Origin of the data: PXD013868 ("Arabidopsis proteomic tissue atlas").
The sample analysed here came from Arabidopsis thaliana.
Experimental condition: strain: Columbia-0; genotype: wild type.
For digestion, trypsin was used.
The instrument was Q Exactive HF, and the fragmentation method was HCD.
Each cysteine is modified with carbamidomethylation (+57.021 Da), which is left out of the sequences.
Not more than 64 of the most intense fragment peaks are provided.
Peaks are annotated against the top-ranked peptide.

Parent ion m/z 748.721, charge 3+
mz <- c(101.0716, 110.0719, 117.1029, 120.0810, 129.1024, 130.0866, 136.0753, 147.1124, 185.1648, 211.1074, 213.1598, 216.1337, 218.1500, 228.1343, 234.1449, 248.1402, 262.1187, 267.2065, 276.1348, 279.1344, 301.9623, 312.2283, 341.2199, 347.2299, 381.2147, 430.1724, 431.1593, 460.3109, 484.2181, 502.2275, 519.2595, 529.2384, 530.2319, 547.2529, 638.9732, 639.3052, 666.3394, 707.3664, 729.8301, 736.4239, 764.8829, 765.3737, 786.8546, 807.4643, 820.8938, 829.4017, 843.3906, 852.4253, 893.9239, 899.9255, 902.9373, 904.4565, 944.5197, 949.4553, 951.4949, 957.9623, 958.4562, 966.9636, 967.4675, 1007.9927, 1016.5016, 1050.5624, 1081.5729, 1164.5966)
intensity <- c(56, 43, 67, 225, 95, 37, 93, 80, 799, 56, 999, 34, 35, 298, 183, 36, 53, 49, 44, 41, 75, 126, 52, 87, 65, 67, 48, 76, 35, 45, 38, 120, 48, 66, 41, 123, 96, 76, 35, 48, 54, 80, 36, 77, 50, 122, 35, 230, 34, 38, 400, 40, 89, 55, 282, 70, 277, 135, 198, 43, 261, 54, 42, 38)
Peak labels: 147.1124 = y1 +K; 234.1449 = y2 +S; 347.2299 = y3 +L; 460.3109 = y4 +L; 736.4239 = y6 +FE; 807.4643 = y7 +A; 944.5197 = y8 +H; 1081.5729 = y9 +H; 707.3664 = y12++ +FAN; 764.8829 = y13++ +D; 829.4017 = y14++ +E; 902.9373 = y15++ +F; 966.9636 = y16++ +Q; 1016.5016 = y17++ +V; 213.1598 = b2 +VL; 312.2283 = b3 +V; 949.4553 = b16++; 129.1024 = y1-H2O; 130.0866 = y1-NH3; 216.1337 = y2-H2O; 820.8938 = y14-NH3++; 893.9239 = y15-H2O++; 957.9623 = y16-H2O++; 958.4562 = y16-NH3++; 1007.9927 = y17-NH3++; 185.1648 = a2; 228.1343 = internal-VQ; 248.1402 = internal-QF-CO; 276.1348 = internal-QF; 341.2199 = internal-LVQ; 101.0716 = imm Q; 110.0719 = imm H; 120.0810 = imm F; 967.4675 = y16++ isotope
Assignment: VLVQFEDFANHHAFELLSK [near certain, 99%]
PTMs: none
Formula: C105H154N26O29
Theoretical neutral mass: 2243.1375 Da
Cleavages seen: 14 of 18
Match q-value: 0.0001
Order not shown by the fragments: V1-L2, F8-N10, F14-E15
Another precursor seems to contribute: EGFNVVWADVYAK, charge 2, m/z 749.38; its peaks: 218.1500 = y2; 381.2147 = y3; 547.2529 = b5; 852.4253 = y7; 951.4949 = y8; 1050.5624 = y9